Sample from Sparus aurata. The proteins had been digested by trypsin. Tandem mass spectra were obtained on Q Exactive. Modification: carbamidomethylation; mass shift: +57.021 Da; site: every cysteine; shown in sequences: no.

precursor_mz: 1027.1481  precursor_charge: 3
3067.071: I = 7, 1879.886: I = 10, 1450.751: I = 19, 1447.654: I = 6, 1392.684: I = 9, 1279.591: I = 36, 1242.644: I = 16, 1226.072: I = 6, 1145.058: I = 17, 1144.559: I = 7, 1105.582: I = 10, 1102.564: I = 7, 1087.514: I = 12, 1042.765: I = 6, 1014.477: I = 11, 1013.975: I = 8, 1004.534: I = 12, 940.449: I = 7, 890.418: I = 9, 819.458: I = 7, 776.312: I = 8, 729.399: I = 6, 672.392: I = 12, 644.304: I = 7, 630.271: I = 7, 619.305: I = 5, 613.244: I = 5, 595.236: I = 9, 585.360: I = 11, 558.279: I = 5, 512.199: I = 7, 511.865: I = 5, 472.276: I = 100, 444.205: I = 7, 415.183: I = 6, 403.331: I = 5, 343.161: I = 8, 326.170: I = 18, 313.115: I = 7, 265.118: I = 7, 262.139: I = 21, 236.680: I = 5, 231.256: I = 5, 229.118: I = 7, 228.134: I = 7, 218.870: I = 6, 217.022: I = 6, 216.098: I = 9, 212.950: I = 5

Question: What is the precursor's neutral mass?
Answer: The value is 3078.422 Da, the product of (m/z − 1.00728) and 3.

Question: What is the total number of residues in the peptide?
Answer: It contains 27 residues.

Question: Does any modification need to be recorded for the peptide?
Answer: No, none.

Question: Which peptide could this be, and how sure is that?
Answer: GELDNTYIFFTSDNGYHTGQFSLPLDK (confident, 99%)

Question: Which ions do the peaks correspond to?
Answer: {"y2": 262.139, "y4": 472.276, "y5": 585.360, "y6": 672.392, "y7": 819.458, "y9": 1004.534, "y10": 1105.582, "y11": 1242.644, "y17": 1879.886, "y17 2+": 940.449, "y18 2+": 1013.975, "y19 2+": 1087.514, "b4": 415.183, "b6": 630.271, "b5-NH3": 512.199, "b6-NH3": 613.244, "b7-NH3": 776.312, "NT internal": 216.098, "LD internal": 229.118, "TY internal": 265.118, "PLD internal": 326.170, "LDN internal": 343.161, "LDNT internal": 444.205, "y18 2+ isotope": 1014.477}

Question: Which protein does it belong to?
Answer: N-acetylglucosamine-6-sulfatase (GNS, A0A671XAC5), residues 304 to 330.

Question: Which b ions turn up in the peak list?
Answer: b4 and b6.

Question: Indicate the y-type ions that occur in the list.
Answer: y2, y4, y5, y6, y7, y9, y10, y11, y17, y18 and y19.

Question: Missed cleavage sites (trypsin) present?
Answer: There are none.